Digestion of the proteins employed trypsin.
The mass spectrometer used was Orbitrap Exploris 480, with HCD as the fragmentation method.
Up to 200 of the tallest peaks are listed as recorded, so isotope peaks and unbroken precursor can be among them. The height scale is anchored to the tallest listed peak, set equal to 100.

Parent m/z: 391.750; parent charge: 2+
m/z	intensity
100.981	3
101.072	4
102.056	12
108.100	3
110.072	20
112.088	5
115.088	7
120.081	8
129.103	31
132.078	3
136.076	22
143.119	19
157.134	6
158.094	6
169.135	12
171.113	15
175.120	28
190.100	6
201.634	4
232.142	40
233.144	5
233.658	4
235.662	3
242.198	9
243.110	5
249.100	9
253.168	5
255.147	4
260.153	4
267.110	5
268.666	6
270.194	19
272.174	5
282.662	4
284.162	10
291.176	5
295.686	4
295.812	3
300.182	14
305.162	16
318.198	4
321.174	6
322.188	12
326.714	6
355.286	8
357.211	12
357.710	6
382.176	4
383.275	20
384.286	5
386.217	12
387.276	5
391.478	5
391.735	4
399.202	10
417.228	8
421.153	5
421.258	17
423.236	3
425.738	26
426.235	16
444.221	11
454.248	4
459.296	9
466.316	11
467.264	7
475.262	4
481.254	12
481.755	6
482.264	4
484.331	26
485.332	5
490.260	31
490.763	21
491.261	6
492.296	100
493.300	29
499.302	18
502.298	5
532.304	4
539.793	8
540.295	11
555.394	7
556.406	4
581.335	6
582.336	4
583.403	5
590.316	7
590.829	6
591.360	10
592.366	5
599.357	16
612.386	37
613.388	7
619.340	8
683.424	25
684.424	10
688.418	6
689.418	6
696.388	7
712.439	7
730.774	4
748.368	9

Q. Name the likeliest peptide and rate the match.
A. VALINPR [0.99]

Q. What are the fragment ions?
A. 112.088 is Imm-R-NH3, 143.119 is a2, 158.094 is y1-NH3, 171.113 is b2, 175.120 is y1, 255.147 is y2-NH3, 272.174 is y2, 386.217 is y3, 499.302 is y4, 612.386 is y5, 613.388 is y5 13C, 683.424 is y6, 684.424 is y6 13C

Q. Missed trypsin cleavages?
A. None present.

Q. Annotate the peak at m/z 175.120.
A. m/z 175.120 = y1; the last residue (R), charge 1+.

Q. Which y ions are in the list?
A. y1, y2, y3, y4, y5 and y6.

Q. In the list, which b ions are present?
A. b2.